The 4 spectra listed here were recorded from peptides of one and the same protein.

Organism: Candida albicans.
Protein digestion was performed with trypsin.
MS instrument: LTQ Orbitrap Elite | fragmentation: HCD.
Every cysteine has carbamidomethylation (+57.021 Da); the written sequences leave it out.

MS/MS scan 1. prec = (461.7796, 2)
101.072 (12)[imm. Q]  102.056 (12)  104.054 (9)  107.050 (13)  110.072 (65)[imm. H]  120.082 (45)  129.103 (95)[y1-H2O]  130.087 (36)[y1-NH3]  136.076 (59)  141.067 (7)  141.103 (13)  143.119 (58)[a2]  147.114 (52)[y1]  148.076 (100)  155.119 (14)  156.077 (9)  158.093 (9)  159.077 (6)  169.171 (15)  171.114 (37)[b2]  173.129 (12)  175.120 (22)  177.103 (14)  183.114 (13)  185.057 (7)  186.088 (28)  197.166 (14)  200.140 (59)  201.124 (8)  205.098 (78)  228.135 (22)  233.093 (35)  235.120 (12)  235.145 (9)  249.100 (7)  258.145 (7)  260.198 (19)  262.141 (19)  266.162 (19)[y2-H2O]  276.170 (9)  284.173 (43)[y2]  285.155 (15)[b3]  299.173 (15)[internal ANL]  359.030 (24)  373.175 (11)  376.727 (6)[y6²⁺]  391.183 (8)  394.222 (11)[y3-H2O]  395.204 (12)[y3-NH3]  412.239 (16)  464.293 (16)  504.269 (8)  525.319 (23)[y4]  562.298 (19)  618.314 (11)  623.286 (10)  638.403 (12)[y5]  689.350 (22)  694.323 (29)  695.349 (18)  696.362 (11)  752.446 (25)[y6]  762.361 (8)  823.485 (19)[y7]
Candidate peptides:
#1 VANLLQHK: high, 99%

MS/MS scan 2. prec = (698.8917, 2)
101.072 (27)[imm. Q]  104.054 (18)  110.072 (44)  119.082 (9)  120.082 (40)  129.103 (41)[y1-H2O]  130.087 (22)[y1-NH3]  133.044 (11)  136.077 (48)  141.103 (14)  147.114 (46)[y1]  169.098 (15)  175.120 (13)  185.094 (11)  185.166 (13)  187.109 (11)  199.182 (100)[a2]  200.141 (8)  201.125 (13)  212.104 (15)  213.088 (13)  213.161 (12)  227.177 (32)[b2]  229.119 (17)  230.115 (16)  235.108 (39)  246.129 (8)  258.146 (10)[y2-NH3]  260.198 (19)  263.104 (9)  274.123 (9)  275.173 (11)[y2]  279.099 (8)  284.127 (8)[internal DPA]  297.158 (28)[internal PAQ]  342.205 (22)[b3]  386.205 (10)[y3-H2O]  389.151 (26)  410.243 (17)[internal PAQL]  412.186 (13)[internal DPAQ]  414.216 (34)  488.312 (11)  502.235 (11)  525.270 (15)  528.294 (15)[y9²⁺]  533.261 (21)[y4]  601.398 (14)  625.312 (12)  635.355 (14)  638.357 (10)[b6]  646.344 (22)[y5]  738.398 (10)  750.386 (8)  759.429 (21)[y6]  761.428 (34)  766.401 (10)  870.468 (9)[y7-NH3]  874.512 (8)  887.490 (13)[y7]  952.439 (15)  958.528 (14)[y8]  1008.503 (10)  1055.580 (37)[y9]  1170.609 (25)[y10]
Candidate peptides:
#1 IIDPAQLIEEQK: high, 99%

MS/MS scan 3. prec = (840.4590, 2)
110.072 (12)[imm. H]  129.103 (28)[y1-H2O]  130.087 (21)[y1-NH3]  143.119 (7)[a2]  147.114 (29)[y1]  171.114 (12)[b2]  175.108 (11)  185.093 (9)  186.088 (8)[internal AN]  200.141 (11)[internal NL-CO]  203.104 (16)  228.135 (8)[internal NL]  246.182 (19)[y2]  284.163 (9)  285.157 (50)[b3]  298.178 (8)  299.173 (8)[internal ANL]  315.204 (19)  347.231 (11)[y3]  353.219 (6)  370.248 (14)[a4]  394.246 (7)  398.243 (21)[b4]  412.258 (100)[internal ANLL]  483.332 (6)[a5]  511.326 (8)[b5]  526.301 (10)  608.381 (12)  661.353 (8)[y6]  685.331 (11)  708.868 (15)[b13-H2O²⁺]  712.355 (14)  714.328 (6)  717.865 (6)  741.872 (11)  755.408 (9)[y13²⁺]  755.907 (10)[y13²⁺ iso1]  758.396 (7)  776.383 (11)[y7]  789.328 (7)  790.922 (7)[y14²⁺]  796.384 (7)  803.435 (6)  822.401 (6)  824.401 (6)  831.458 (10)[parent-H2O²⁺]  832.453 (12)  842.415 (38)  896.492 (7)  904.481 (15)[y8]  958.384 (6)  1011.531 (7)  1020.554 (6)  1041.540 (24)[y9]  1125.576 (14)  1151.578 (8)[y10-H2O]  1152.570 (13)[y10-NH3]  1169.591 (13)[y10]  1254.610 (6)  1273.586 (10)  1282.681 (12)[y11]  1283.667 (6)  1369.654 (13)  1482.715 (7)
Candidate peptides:
#1 VANLLQHKDENATVK: high, 99%

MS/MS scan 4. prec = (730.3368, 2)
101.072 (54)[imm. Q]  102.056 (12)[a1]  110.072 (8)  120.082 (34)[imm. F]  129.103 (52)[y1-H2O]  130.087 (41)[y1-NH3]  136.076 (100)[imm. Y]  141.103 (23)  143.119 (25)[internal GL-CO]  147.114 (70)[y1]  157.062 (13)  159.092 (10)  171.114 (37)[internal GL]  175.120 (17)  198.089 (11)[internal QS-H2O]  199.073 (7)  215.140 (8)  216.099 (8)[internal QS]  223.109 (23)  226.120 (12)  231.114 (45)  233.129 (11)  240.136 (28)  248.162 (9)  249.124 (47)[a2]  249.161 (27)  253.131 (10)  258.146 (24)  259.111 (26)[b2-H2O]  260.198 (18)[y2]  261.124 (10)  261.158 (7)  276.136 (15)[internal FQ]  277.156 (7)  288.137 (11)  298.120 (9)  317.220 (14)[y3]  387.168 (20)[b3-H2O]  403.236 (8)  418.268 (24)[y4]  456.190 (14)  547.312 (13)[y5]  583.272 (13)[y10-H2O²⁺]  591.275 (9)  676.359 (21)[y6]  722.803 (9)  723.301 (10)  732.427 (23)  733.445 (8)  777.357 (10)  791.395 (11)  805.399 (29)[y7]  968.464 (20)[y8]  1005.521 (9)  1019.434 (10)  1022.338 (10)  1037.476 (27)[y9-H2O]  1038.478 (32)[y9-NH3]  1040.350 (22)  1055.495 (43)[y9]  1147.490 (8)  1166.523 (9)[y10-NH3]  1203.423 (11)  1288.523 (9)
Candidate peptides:
#1 EFQSYEEETGLK: high, 99%

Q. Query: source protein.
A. Altered inheritance of mitochondria protein 36, mitochondrial (AIM36, Q5ALN1).

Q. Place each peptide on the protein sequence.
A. EFQSYEEETGLK (92-103), VANLLQHK (134-141), VANLLQHKDENATVK (134-148), IIDPAQLIEEQK (149-160).

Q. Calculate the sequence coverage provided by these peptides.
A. 39 of the 292 residues, or 13%.